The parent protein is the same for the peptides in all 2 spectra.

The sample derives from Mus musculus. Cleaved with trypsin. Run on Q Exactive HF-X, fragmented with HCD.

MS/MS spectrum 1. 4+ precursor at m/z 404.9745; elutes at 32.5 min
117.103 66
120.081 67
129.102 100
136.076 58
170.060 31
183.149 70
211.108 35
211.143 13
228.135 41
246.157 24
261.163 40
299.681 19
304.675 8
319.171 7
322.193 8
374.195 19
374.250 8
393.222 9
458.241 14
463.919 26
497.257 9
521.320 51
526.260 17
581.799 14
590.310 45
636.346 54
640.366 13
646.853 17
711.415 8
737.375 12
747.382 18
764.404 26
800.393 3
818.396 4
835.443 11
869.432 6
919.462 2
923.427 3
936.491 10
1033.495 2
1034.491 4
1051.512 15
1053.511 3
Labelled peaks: 374.250 = y3, 521.320 = y4, 261.163 = y4++, 636.346 = y5, 764.404 = y6, 835.443 = y7, 936.491 = y8, 1051.512 = y9, 526.260 = y9++, 590.310 = y10++, 646.853 = y11++, 463.919 = y12+++, 228.135 = b2, 129.102 = y1-H2O, 747.382 = y6-NH3, 374.195 = y6-NH3++, 919.462 = y8-NH3, 1034.491 = y9-NH3, 581.799 = y10-NH3++, 211.108 = b2-NH3, 183.149 = internal PI-CO, 211.143 = internal PI, 120.081 = Imm-F
Matches:
* VQPIKDTAQDFRAK 99%

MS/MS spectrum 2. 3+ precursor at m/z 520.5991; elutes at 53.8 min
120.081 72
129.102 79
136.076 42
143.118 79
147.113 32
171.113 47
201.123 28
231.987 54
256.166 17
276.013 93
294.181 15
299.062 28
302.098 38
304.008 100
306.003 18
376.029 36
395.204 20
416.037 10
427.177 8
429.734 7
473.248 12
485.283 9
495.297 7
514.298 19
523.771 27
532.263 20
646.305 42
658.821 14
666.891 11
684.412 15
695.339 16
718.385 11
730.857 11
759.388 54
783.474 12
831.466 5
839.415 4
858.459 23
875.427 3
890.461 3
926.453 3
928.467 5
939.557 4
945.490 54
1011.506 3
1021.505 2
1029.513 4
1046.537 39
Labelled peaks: 395.204 = y3, 532.263 = y4, 646.305 = y5, 759.388 = y6, 858.459 = y7, 429.734 = y7++, 945.490 = y8, 473.248 = y8++, 1046.537 = y9, 523.771 = y9++, 695.339 = y12++, 730.857 = y13++, 171.113 = b2, 928.467 = y8-NH3, 1029.513 = y9-NH3, 1011.506 = b10-NH3, 143.118 = a2, 302.098 = internal ADD, 136.076 = Imm-Y
Matches:
* VADDLTSVINHGYR 99%

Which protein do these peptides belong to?
E3 ubiquitin-protein ligase TRIM35 (Trim35, Q8C006).

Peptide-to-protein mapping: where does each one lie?
VQPIKDTAQDFRAK (134-147), VADDLTSVINHGYR (317-330).

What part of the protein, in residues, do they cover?
That is 28 of 501 residues, so 6%.